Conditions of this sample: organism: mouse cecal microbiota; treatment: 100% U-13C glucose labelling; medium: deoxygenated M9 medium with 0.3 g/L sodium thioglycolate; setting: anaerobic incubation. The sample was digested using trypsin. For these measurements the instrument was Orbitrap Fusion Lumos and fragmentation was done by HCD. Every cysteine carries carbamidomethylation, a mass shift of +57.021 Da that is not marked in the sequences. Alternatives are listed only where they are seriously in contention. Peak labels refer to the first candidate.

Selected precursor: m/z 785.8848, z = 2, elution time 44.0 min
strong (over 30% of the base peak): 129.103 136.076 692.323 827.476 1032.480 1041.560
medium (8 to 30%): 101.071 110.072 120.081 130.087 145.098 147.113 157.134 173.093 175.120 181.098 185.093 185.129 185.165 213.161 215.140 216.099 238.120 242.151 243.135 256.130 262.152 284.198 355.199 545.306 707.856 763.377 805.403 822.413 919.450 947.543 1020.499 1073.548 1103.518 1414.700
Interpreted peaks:
147.11  y1 +K
947.54  y8
129.10  y1-H2O
130.09  y1-NH3
101.07  Imm-Q
136.08  Imm-Y
Rank 1: (pyro)-QYYGETSEILKEK, 0.60